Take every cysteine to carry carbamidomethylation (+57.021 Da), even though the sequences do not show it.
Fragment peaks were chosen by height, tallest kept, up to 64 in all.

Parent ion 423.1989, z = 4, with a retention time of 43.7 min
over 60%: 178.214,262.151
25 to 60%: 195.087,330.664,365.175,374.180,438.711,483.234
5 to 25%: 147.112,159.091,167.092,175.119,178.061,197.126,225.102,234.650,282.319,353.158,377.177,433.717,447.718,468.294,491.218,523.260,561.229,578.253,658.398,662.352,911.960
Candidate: GHSAAVHSFAFSNDSR
Certainty: firm
Also possible: -
Chemical formula: C72H104N24O24
Theoretical neutral mass: 1688.7655 Da
Matched intensity: 70%
Bond coverage: 12 of 15
Species: Homo sapiens
Precursor neutral mass: 1688.766 Da
Order taken from the database: G1-H2, S3-A4, A5-V6
Annotation:
167.092	a(2)
175.119	y(1)
195.087	b(2)
262.151	y(2)
330.664	b(7)^2
353.158	b(4)
365.175	b(8)-H2O^2
374.180	b(8)^2
377.177	y(3)
438.711	b(9)-H2O^2
447.718	b(9)^2
483.234	b(10)^2
491.218	y(4)
523.260	b(6)
561.229	y(5)-NH3
578.253	y(5)

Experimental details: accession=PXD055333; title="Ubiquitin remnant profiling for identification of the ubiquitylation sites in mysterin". Sampled organism(s): Homo sapiens. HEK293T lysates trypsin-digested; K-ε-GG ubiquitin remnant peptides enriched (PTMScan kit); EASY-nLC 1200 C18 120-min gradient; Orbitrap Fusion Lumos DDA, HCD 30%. Sample details: strain: HEK293T; material: cells; genotype: mysterin ATPase mutant (K2426A/K2775A) overexpression; extract: K-ε-GG ubiquitin remnant peptide enrichment. The peptides come from proteins digested with trypsin. Measured on Orbitrap Fusion Lumos (HCD).